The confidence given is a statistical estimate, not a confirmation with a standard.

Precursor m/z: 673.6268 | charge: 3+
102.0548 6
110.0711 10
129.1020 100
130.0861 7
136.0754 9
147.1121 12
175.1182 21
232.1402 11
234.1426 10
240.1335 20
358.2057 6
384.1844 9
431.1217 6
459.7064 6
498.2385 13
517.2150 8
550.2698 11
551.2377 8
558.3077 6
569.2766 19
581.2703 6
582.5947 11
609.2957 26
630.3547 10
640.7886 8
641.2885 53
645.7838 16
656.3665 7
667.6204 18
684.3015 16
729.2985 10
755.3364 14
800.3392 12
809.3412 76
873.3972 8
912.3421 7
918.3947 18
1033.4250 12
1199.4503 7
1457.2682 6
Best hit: GSEKPDDEKDYADAHEGR, very strong, 99%
Modified residues: none; Molecular formula: C82H123N25O35; Calculated mass: 2017.8613 Da; Precursor mass error: -1.4 ppm; Bonds covered: 12 of 17
Annotation: y14^2+ = 809.3412, y1 = 175.1182, y5 = 569.2766, y8 = 918.3947, prec-H2O^3+ = 667.6204, y6 = 684.3015, y11^2+ = 645.7838, y7 = 755.3364, y4 = 498.2385, y14-H2O^2+ = 800.3392, y9 = 1033.4250, y2 = 232.1402, y15^3+ = 582.5947, b7 = 729.2985, H immonium = 110.0711, b4-H2O = 384.1844, Y immonium = 136.0754, y15^2+ = 873.3972, y9^2+ = 517.2150, b10^2+ = 551.2377, y8^2+ = 459.7064, E immonium = 102.0548, y10^2+ = 581.2703

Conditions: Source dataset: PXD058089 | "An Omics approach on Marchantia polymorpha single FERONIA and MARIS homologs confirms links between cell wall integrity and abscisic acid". The sample was obtained from Marchantia polymorpha. The study compares Marchantia polymorpha knock-down mutants of the FERONIA homolog (Mpfer-1) and the MARIS homolog (Mpmri-1) with wild-type Tak-1 and Tak-2 by transcriptomics and proteomics. It asks how these cell wall integrity components regulate defense and abscisic acid responses. Conditions of this sample: run type: fraction series; material: thallus with rhizoids; pooled conditions: Tak-1, Tak-2, Mpfer-1, Mpmri-1; extract: strong cation exchange fractionation; fraction: SCX fraction 7. The digesting enzyme was trypsin. Acquisition: HCD on Q Exactive Plus.